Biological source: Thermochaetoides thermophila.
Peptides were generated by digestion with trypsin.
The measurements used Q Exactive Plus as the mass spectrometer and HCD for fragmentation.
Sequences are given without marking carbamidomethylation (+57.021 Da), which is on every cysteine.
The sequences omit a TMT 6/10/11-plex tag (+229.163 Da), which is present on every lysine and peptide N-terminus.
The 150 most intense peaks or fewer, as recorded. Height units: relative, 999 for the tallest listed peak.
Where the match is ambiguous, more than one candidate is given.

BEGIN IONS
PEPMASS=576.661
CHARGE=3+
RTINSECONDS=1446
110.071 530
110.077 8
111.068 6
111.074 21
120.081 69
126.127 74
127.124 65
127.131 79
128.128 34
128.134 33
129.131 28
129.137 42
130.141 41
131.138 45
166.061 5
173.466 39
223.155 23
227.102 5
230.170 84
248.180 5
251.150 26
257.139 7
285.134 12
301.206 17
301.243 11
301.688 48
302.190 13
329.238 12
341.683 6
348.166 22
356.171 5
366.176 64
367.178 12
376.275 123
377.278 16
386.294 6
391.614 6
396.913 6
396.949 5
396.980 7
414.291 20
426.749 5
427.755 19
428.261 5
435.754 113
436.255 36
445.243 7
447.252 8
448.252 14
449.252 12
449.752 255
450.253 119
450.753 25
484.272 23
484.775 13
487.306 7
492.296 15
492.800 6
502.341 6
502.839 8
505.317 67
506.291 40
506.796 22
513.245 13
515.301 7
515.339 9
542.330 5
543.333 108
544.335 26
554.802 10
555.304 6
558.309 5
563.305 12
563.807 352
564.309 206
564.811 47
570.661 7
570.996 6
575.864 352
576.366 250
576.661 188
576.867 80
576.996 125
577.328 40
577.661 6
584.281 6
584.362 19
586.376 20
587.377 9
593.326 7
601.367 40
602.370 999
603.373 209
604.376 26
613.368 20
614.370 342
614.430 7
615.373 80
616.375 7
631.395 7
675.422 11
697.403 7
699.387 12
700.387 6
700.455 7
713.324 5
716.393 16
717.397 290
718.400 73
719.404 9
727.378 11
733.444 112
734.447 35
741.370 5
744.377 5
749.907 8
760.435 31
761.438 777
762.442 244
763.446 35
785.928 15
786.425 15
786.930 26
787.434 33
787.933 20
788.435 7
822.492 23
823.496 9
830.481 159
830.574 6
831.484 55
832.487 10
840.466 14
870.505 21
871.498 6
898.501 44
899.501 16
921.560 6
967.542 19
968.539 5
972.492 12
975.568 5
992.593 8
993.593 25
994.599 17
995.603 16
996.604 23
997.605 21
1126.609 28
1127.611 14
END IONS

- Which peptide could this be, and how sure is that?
  - ALEAFHLDPEK, 99%

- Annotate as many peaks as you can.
  y3 at 602.370 | b5 at 761.438 | imm H at 110.071 | b8++ at 563.807 | b4 at 614.370 | y4 at 717.397 | b6++ at 449.752 | b5 13C at 762.442 | y3 13C at 603.373 | b8++ 13C at 564.309 | p+++ at 576.661 | y5 at 830.481 | p+++ 13C at 576.996 | y1 at 376.275 | b6++ 13C at 450.253 | a5 at 733.444 | b3 at 543.333 | intact tag at 230.170 | b4 13C at 615.373 | tag reporter at 127.131 | tag reporter at 126.127 | y4 13C at 718.400 | imm F at 120.081 | y2 at 505.317 | tag reporter at 127.124 | int HLD at 366.176 | y5 13C at 831.484 | y3++ at 301.688 | b8++ 13C2 at 564.811 | tag reporter at 131.138 | b6 at 898.501 | tag reporter at 129.137 | tag reporter at 130.141 | p+++ 13C2 at 577.328 | b7++ at 506.291 | a5 13C at 734.447 | b5 13C2 at 763.446 | tag reporter at 128.128 | tag reporter at 128.134 | b8 at 1126.609 | tag reporter at 129.131 | y3 13C2 at 604.376 | b3 13C at 544.335 | int HL at 251.150 | b6++ 13C2 at 450.753 | int HL-CO at 223.155 | y6++ at 484.272 | b7++ 13C at 506.796 | a6 at 870.505 | imm H 13C at 111.074 | a4 at 586.376 | b2 at 414.291 | y3-H2O at 584.362 | y6 at 967.542 | b1 at 301.206 | b6 13C at 899.501 | y1 13C at 377.278 | b8 13C at 1127.611 | y3++ 13C at 302.190 | int FHLD at 513.245 | y6++ 13C at 484.775 | int FH at 285.134 | int HLD 13C at 367.178 | y4-H2O at 699.387 | b8-H2O++ at 554.802 | y5 13C2 at 832.487 | y4 13C2 at 719.404 | a3 at 515.339 | a4 13C at 587.377 | int FH-CO at 257.139 | b4 13C2 at 616.375 | y8++ at 593.326 | y2-H2O at 487.306 | p-H2O+++ at 570.661 | a2 at 386.294 | p-H2O+++ 13C at 570.996 | p+++ 13C3 at 577.661 | b8-H2O++ 13C at 555.304 | y4-H2O 13C at 700.387 | y6 13C at 968.539 | int PE at 227.102 | int AFH at 356.171

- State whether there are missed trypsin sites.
  It has none.